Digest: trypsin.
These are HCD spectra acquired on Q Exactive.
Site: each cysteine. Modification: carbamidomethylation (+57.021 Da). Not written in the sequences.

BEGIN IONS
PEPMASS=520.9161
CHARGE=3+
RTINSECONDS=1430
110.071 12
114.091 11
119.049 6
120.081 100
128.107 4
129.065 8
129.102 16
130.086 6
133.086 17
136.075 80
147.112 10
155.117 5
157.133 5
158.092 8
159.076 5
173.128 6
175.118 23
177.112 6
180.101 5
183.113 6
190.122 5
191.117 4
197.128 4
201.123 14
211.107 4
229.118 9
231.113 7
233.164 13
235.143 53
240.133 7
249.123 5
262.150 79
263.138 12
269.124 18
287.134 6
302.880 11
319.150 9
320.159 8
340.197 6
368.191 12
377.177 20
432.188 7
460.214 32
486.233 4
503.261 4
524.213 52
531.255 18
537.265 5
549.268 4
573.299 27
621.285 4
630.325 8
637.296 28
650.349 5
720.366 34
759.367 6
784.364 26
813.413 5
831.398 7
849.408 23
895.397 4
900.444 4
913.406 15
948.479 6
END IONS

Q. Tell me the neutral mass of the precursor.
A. Neutral mass = 3 × (m/z − 1.00728) = 1559.726 Da.

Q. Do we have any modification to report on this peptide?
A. Yes. Modification(s): oxidation on M11.

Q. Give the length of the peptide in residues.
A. A total of 14 residues.

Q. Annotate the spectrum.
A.
175.118  y1
262.150  y2
377.177  y3
524.213  y4
637.296  y5
319.150  y5++
784.364  y6
913.406  y7
263.138  b2
320.159  b3
549.268  b6
158.092  y1-NH3
460.214  y4-CH4SO
573.299  y5-CH4SO
720.366  y6-CH4SO
849.408  y7-CH4SO
895.397  y7-H2O
948.479  y8-CH4SO
531.255  b6-H2O
630.325  b7-H2O
759.367  b8-H2O
235.143  a2
129.065  int GA
159.076  int GT
173.128  int TV-CO
183.113  int TV-H2O
201.123  int TV
211.107  int VE-H2O
229.118  int VE
287.134  int GAGT
120.081  immonium F
136.075  immonium Y

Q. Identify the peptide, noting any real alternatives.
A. YVGAGTVEFIM[Oxidation]DSR (firm)

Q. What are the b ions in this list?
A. b2, b3 and b6.